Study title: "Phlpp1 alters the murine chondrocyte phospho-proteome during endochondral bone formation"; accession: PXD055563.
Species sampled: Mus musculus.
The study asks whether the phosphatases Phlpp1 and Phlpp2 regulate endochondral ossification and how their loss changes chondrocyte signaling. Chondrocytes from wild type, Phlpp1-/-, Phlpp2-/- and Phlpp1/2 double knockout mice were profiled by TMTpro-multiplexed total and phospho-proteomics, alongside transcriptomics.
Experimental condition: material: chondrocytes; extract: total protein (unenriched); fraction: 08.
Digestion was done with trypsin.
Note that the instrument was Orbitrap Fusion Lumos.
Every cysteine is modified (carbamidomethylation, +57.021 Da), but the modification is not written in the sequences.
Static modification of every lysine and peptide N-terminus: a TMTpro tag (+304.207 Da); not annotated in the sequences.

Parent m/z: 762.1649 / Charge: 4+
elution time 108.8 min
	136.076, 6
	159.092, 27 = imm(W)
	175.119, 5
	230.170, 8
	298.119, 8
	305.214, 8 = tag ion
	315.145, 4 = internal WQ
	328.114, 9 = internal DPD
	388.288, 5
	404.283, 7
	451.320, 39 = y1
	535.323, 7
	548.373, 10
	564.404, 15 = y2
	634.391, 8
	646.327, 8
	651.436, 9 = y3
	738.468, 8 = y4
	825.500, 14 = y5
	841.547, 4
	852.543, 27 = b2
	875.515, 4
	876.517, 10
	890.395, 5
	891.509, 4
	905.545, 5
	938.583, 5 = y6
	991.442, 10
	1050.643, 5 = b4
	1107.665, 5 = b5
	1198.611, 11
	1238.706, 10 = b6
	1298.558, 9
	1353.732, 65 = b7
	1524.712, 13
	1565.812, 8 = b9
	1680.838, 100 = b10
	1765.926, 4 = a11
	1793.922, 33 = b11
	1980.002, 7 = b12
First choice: KDPTGMDPDDIWQLSSSLK
P(correct): 99%
Other contenders: nothing close
Elemental formula: C116[13C]21H220N26[15N]6O42S; Error: -0.2 ppm; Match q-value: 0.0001; From protein: Signal peptidase complex subunit 2 (Spcs2, Q9CYN2); Position in protein: 146-164; Observed mass: 3044.630 Da; Residues whose order the peaks leave open: K1-D2, P3-T4, P8-D9
Apparently also in the isolation window: VMVELLGSYTEDNASQAR, 3+, precursor 763.06. Ions: 175.12 [y1], 535.32 [b2], 634.39 [b3], 646.33 [y6], 876.52 [b5], 890.40 [y8], 991.44 [y9], 1298.56 [y12]